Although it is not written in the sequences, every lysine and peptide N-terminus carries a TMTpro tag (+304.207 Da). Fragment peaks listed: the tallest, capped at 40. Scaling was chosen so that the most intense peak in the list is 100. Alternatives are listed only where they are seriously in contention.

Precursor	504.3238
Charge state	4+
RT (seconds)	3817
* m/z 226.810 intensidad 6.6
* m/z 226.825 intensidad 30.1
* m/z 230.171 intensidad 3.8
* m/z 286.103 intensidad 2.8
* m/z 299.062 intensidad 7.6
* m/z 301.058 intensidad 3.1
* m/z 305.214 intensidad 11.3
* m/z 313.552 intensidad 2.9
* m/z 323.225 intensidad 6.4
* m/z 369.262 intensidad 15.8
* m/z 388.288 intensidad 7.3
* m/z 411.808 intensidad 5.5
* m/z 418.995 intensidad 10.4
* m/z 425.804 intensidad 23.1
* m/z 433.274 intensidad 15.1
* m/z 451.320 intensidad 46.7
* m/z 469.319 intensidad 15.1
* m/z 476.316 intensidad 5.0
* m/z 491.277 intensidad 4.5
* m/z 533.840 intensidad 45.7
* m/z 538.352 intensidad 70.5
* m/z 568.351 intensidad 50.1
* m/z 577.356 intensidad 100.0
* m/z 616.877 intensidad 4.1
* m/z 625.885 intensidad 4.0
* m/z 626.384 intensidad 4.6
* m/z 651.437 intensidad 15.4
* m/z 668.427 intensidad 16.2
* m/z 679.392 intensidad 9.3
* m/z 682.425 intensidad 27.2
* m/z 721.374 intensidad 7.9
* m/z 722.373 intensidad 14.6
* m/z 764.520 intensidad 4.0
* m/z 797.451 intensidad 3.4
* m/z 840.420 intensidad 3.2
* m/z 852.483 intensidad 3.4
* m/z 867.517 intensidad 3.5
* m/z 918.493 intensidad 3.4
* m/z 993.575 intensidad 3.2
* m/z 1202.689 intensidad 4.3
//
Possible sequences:
1) KISESPLLSK, 99%
Modified residues: only the fixed ones
Calculated monoisotopic mass: 2013.2656 Da
Error: +0.3 ppm
Cleavages seen: 9 of 9
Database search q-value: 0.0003
Protein: Adventurous gliding motility protein X (aglX, Q6MRA9)
Organism: Bdellovibrio bacteriovorus
Residues the ladder does not order: none
Assigned peaks: {"305.214": "intact tag", "369.262": "b1++", "425.804": "b2++", "451.320": "y1", "469.319": "b3++", "533.840": "b4++", "538.352": "y2", "568.351": "b5-H2O++", "577.356": "b5++", "616.877": "b6-H2O++", "625.885": "b6++", "626.384": "b6++ 13C", "651.437": "y3", "682.425": "b7++", "764.520": "y4"}

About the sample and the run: The sample was taken from Bdellovibrio bacteriovorus HD100. The proteins were cleaved with trypsin. Spectra were acquired on Orbitrap Fusion Lumos.